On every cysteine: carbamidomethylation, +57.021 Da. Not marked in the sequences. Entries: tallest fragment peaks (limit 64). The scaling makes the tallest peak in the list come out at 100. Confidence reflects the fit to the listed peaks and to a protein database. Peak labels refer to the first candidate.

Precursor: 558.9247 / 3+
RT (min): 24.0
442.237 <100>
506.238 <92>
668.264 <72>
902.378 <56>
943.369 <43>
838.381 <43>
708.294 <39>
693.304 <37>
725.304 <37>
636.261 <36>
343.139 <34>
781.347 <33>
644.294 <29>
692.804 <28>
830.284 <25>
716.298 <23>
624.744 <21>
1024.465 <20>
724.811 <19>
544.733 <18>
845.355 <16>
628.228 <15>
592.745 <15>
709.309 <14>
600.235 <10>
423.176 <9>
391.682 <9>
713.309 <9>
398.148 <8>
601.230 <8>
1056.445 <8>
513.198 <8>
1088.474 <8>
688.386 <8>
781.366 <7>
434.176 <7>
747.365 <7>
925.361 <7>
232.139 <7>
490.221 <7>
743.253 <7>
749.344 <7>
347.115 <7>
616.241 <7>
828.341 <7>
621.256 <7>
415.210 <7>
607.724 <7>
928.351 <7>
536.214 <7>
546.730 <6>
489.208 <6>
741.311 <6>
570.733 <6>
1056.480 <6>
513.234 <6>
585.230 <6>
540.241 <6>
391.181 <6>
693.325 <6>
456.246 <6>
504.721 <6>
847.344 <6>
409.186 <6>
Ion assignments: 409.186 y3 +SM[Oxidation]R, 506.238 y4 +P, 708.294 y6 +SD, 845.355 y7 +H, 423.176 y7^2+, 902.378 y8 +G, 544.733 y9^2+ +W, 624.744 y10^2+ +C, 668.264 y11^2+ +S, 724.811 y12^2+ +I, 781.347 y13^2+ +L, 442.237 y4-CH4SO, 489.208 y4-NH3, 391.181 y7-CH4SO^2+, 838.381 y8-CH4SO, 1024.465 y9-CH4SO, 536.214 y9-NH3^2+, 592.745 y10-CH4SO^2+, 616.241 y10-NH3^2+, 636.261 y11-CH4SO^2+, 692.804 y12-CH4SO^2+, 716.298 y12-NH3^2+, 749.344 y13-CH4SO^2+, 693.304 y12-CH4SO^2+ M+1
Candidate sequences:
#1 LLISCWGHSDPSM[Oxidation]R, probability 99%
PTMs: oxidation on M13 | Monoisotopic mass: 1673.7654 Da | Precursor mass error: -7.8 ppm | Matched intensity: 63% | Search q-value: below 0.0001 | Organism: Mus musculus | Observed mass: 1673.752 Da | Order taken from the database: S9-D10, S12-R14

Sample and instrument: The biological source of the sample is Mus musculus. The sample: material: spleen macrophages; health: beta-thalassemia; genotype: Hbbth3/+ (heterozygous beta1/beta2 globin deletion). Proteolysis: trypsin. Measured on timsTOF Pro 2.